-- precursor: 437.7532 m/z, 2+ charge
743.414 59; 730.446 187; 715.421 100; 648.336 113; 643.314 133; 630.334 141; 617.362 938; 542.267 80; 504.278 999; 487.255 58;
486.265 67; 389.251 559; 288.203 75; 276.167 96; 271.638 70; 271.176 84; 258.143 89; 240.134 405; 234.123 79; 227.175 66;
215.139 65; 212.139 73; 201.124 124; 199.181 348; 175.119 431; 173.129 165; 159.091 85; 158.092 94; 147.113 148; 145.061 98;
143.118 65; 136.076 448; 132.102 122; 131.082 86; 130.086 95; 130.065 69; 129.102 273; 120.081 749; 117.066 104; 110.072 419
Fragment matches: 175.119 -> y1; 288.203 -> y2; 389.251 -> y3; 504.278 -> y4; 617.362 -> y5; 730.446 -> y6; 145.061 -> b2; 258.143 -> b3; 158.092 -> y1-NH3; 271.176 -> y2-NH3; 486.265 -> y4-H2O; 487.255 -> y4-NH3; 240.134 -> b3-H2O; 117.066 -> a2; 173.129 -> int(SL-CO); 199.181 -> int(LL-CO); 201.124 -> int(SL); 215.139 -> int(TL); 227.175 -> int(LL)
Proposed peptide: GSLLDTLR (99%)
Mass error: -0.2 ppm
Share of listed intensity explained: 59%
Bonds covered: 6 of 7
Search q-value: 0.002
Observed mass: 873.492 Da

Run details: The origin of the sample is Drosophila melanogaster. The digesting enzyme was trypsin. Data were collected with HCD fragmentation on Q Exactive.